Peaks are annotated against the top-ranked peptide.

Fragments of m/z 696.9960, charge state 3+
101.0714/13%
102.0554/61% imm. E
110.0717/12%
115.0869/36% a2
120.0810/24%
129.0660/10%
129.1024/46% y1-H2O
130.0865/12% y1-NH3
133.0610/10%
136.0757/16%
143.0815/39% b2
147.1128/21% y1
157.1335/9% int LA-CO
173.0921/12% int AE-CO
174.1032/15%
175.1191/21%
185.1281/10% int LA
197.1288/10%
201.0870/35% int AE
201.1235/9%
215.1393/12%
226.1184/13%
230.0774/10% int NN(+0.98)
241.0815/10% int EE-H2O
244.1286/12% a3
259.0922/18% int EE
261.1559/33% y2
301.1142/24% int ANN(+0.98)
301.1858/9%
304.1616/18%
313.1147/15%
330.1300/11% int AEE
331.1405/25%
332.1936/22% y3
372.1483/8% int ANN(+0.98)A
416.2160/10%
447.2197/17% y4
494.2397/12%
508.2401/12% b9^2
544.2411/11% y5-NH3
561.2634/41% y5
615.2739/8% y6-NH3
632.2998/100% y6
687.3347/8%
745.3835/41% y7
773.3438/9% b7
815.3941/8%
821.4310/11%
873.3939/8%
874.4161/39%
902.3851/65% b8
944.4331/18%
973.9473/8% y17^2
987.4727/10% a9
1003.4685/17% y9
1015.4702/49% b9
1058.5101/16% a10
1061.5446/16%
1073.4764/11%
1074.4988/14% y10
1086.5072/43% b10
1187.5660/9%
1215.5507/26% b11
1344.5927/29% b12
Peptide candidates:
#1 AAETERDELAEEIANN(+0.98)ANK, 0.98
Formula: C84H137N25O37
Calculated monoisotopic mass: 2087.9607 Da
Error: +2.6 ppm
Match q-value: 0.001

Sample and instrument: Sampled organism(s): Drosophila melanogaster. Experimental condition: strain: w1118; material: ovary; genotype: wild type (control); time: 3-5 days old; treatment: Nxf3 immunoprecipitation; extract: anti-Nxf3 immunoprecipitate, on-bead trypsin digest. The digestion used trypsin. Data were collected with HCD fragmentation on Q Exactive HF.